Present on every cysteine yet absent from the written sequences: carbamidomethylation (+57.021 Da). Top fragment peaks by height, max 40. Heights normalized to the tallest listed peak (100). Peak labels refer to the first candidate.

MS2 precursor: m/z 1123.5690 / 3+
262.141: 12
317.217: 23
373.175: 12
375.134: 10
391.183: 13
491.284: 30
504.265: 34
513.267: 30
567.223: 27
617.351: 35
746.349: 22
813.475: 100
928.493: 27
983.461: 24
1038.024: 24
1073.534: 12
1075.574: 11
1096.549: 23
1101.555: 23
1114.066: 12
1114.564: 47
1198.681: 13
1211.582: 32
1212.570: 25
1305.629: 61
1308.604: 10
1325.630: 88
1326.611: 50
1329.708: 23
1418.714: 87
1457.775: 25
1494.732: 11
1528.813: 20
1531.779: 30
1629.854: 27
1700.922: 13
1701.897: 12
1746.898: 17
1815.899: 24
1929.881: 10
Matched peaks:
262.141  y2+
373.175  y3-H2O+
391.183  y3+
504.265  y4+
513.267  b5+
617.351  y5+
746.349  b14-H2O++
813.475  y7+
928.493  y8+
983.461  b9+
1075.574  y9+
1096.549  b10+
1211.582  b11+
1212.570  b22-NH3++
1305.629  y11+
1308.604  b12-NH3+
1325.630  b12+
1418.714  y12+
1531.779  y13+
1746.898  y15+
Matches:
1) VIEGNHTTMLDNPSLSQIIDDFDPVLLEDK | strong
PTMs: none
Theoretical neutral mass: 3367.6494 Da
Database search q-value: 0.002

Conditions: Organism(s): Drosophila melanogaster. Experimental condition: material: flight muscle. Digested with trypsin. Acquired on Q Exactive HF with HCD.